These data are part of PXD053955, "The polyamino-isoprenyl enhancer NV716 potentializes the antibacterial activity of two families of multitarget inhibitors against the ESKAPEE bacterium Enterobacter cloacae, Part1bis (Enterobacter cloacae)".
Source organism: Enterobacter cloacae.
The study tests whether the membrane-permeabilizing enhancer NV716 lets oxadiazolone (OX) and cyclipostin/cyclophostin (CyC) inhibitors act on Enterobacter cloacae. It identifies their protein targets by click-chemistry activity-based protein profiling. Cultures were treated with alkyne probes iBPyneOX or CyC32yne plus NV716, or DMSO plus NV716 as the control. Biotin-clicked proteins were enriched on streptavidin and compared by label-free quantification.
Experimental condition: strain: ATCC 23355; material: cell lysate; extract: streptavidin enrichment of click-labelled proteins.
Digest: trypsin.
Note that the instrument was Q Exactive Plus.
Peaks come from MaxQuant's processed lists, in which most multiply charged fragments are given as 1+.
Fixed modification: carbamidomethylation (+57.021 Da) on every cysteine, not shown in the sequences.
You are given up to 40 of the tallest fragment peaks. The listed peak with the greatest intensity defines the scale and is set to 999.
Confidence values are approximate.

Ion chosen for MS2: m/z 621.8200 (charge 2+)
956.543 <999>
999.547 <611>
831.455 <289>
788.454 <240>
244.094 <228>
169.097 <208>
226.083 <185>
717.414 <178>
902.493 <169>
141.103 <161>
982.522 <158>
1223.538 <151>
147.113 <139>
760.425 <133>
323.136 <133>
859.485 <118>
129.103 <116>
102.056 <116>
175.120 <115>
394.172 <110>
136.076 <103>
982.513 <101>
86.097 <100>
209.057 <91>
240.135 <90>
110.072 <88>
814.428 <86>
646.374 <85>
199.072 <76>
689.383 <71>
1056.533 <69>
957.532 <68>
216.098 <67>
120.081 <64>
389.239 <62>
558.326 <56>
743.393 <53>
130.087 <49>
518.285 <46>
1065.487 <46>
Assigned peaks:
86.10  imm. L/I
102.06  imm. E
129.10  y1-18
130.09  y1-17
147.11  y1
216.10  a2
226.08  b2-18
244.09  b2
323.14  b3-18
788.45  y7
902.49  y8
982.52  y9-17
999.55  y9
Putative peptide: DQPNLNEATIK (90%)
Modified residues: none; Chemical formula: C52H87N15O20; Theoretical neutral mass: 1241.6252 Da; Precursor mass error: +0.2 ppm; Matched intensity: 38%; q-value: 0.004; Neutral mass: 1241.625 Da